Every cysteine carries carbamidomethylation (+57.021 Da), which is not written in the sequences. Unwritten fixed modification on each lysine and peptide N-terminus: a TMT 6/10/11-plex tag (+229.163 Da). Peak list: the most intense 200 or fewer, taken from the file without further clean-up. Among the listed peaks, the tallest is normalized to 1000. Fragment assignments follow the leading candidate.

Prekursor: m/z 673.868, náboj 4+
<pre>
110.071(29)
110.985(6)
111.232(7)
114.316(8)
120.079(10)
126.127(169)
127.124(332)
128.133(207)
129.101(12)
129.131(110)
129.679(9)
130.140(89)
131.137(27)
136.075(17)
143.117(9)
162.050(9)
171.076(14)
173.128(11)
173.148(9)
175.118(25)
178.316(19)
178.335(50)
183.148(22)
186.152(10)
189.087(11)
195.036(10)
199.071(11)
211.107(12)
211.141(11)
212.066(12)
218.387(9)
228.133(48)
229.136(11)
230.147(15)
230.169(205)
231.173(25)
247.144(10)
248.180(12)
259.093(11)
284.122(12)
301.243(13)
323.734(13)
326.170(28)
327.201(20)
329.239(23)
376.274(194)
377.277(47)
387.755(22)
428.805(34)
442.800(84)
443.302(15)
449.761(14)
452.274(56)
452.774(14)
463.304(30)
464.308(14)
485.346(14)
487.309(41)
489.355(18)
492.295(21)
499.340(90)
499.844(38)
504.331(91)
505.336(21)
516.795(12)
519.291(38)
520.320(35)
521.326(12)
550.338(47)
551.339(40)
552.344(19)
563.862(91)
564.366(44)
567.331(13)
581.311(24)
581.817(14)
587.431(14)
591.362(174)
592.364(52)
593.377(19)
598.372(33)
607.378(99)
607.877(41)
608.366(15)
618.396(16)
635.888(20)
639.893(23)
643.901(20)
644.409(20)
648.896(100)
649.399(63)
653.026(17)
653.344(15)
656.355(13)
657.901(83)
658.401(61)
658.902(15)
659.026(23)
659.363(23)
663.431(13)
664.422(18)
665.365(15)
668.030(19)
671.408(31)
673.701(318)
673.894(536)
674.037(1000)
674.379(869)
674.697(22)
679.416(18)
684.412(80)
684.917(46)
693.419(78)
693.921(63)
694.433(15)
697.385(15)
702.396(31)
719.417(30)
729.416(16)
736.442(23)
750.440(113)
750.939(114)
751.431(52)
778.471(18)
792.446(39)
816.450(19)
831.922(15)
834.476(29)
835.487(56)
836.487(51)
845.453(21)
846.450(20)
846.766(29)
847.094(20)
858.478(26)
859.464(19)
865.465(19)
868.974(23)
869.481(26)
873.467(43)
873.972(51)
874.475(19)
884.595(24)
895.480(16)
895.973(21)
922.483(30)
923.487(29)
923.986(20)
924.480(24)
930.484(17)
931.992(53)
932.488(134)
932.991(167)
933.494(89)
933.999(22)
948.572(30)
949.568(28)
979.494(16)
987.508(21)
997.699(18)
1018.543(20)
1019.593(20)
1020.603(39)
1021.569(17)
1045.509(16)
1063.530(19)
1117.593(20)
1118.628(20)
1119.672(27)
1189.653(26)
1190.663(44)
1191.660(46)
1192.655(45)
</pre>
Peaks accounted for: 126.127 is tag reporter; 127.124 is tag reporter; 128.133 is tag reporter; 129.131 is tag reporter; 130.140 is tag reporter; 131.137 is tag reporter; 230.169 is intact tag; 231.173 is intact tag isotope; 376.274 is y1; 377.277 is y1 isotope; 442.800 is b4^2+; 443.302 is b4^2+ isotope; 487.309 is y2-NH3; 499.340 is b5^2+; 499.844 is b5^2+ isotope; 504.331 is y2; 505.336 is y2 isotope; 563.862 is b6^2+; 564.366 is b6^2+ isotope; 587.431 is b1; 591.362 is y3; 592.364 is y3 isotope; 598.372 is b7-H2O^2+; 607.378 is b7^2+; 607.877 is b7^2+ isotope; 648.896 is b8-H2O^2+; 649.399 is b8-H2O^2+ isotope; 657.901 is b8^2+; 658.401 is b8^2+ isotope; 658.902 is b8^2+ 2nd isotope; 684.412 is b9-H2O^2+; 684.917 is b9-H2O^2+ isotope; 693.419 is b9^2+; 693.921 is b9^2+ isotope; 702.396 is y4-NH3; 719.417 is y4; 750.440 is b10^2+; 750.939 is b10^2+ isotope; 873.467 is b12^2+; 873.972 is b12^2+ isotope; 874.475 is b12^2+ 2nd isotope; 884.595 is b4; 987.508 is b14^2+; 1045.509 is y7-NH3
Interpretation: KSPLIESTANMDNNQSQK
P(correct): 99%
Mods: only the fixed ones; Monoisotopic mass: 2691.4470 Da; Intensity explained: 37%; Cleavages seen: 13 of 17; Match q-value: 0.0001; Protein match: Protein phosphatase 1 regulatory subunit 12A (PPP1R12A, O14974); Location: 298-315; Species: Homo sapiens; Precursor neutral mass: 2691.443 Da

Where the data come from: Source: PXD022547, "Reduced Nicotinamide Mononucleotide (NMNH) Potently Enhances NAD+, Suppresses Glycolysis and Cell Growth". Sample source (organism): Homo sapiens. Experimental condition: material: cultured cells. Digestion protease: trypsin. Acquired on Orbitrap Fusion Lumos with HCD.